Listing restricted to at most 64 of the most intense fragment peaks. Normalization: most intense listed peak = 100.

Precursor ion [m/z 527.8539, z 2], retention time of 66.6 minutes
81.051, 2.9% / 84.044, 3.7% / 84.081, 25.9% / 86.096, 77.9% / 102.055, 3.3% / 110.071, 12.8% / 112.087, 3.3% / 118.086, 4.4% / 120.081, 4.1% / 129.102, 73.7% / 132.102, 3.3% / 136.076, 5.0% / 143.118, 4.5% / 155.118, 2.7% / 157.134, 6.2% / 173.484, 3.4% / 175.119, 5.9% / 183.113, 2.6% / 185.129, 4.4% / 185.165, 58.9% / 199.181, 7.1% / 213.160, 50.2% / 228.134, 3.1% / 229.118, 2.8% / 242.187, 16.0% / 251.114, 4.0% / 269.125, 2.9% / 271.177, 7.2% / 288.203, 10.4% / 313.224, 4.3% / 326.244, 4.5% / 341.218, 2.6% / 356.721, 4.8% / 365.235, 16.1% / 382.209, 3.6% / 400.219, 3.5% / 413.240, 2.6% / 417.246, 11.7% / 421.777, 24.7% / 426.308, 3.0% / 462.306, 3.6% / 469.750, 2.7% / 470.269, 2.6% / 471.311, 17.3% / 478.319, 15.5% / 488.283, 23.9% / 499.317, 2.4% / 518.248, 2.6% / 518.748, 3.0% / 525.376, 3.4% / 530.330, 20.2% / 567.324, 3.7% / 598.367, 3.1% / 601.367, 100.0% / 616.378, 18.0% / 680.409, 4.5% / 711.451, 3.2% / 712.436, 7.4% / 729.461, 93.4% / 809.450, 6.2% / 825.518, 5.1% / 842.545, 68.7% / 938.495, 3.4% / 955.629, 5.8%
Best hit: VLLKALERL (confidence 0.99)
Mods: none | Elemental formula: C49H91N13O12 | Theoretical neutral mass: 1053.6910 Da | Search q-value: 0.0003 | From protein: Cytoplasmic dynein 1 heavy chain 1 (DYNC1H1, Q14204) | Organism: Homo sapiens | Residues the ladder does not order: none
Assigned peaks: 84.044 imm. E-H2O, 84.081 imm. K-NH3, 86.096 imm. L/I, 102.055 imm. E, 112.087 imm. R-NH3, 132.102 y1, 157.134 int. AL-CO, 185.129 int. AL, 185.165 a2, 213.160 b2, 242.187 int. LK, 271.177 y2-NH3, 288.203 y2, 313.224 int. LKA, 326.244 b3, 356.721 y6-NH3^2, 365.235 y6^2, 400.219 y3-NH3, 417.246 y3, 421.777 y7^2, 426.308 int. LLKA, 462.306 b8^2, 470.269 int. ALER, 478.319 y8^2, 525.376 b5, 530.330 y4, 601.367 y5, 711.451 y6-H2O, 712.436 y6-NH3, 729.461 y6, 825.518 y7-NH3, 842.545 y7, 955.629 y8

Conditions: The specimen is from Homo sapiens. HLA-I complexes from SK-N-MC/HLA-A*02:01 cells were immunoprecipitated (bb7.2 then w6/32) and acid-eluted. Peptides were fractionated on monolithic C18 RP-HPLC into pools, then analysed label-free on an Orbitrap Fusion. Experimental condition: run type: fraction series; strain: SK-N-MC expressing HLA-A*02:01; material: cells; health: Ewing sarcoma; treatment: interferon gamma; dose: 100 IU/mL; time: 24 h; extract: HLA class I peptides (bb7.2 immunoprecipitation); fraction: 9. No protease digestion was performed before the peptides were measured. Data were collected with HCD fragmentation on Orbitrap Fusion.